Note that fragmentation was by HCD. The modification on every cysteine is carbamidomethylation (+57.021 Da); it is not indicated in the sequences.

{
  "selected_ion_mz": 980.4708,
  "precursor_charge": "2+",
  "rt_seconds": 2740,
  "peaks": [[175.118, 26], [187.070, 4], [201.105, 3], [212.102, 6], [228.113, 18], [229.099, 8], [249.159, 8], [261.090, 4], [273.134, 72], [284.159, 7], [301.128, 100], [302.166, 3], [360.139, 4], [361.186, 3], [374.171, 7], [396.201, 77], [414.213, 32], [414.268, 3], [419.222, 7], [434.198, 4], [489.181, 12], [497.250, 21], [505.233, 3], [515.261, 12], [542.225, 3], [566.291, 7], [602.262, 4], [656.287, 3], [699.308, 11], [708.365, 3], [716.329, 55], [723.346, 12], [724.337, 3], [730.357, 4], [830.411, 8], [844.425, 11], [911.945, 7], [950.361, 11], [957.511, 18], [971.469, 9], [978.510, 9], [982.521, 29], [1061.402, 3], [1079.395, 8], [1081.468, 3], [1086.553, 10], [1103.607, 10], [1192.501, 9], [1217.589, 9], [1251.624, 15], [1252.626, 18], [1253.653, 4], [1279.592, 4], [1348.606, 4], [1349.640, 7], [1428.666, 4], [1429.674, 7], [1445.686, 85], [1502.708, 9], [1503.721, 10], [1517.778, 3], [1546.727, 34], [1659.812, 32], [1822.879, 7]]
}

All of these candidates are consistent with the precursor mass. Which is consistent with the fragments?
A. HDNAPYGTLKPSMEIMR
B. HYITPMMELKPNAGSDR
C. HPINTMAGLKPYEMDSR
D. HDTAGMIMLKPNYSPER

Final answer: B, HYITPMMELKPNAGSDR. Matched b and y ions per candidate: 3 for A, 18 for B, 3 for C and 3 for D.

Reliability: confident
Peaks accounted for: 301.128 is b_2, 1445.686 is y_13, 396.201 is b_3-H2O, 273.134 is a_2, 716.329 is y_7, 1546.727 is y_14, 1659.812 is y_15, 414.213 is b_3, 175.118 is y_1, 497.250 is b_4-H2O, 957.511 is y_9, 489.181 is internal-PMME, 723.346 is y_13++, 515.261 is b_4, 699.308 is y_7-NH3, 844.425 is y_8, 1086.553 is y_10, 1217.589 is y_11, 971.469 is prec-H2O++, 830.411 is y_15++, 229.099 is internal-PM, 374.171 is internal-MEL, 911.945 is y_16++, 1822.879 is y_16, 212.102 is internal-PN, 730.357 is internal-PMMELK, 602.262 is internal-PMMEL, 434.198 is y_4, 261.090 is internal-ME, 1428.666 is y_13-NH3, 360.139 is internal-PMM, 505.233 is y_5, 201.105 is internal-PM-CO